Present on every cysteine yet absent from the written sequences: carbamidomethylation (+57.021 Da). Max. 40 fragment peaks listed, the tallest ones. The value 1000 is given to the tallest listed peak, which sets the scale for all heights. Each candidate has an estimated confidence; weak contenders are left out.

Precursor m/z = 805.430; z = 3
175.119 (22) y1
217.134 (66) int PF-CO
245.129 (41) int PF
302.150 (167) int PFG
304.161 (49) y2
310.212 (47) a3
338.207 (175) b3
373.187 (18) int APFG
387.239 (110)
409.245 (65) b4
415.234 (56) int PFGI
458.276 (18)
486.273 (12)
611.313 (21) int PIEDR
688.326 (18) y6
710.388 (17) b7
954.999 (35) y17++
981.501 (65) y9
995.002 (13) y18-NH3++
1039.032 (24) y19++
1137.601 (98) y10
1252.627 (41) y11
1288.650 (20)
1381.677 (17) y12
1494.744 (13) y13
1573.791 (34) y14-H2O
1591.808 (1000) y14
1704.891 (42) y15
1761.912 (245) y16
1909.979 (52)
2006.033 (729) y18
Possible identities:
1) [Gln->pyro-Glu]-QIIAPFGIPIEDRPPVPSAEER (very high, 99%)
Modifications: cyclisation to pyroglutamate on the N-terminus
Molecular formula: C110H172N28O33
Calculated mass: 2413.2642 Da
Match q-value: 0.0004
Source protein: Ribosomal protein S17 (BJF96_g10042, A0A2J8DME2)
Protein positions: 86-107
Precursor neutral mass: 2413.268 Da

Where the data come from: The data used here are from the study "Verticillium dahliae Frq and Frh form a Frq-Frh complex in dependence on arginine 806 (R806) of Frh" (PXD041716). Sample species: Verticillium dahliae JR2. The proteins were cleaved with trypsin. Instrument = Q Exactive HF. Fragments with a clear isotope pattern were recalculated as singly charged ions.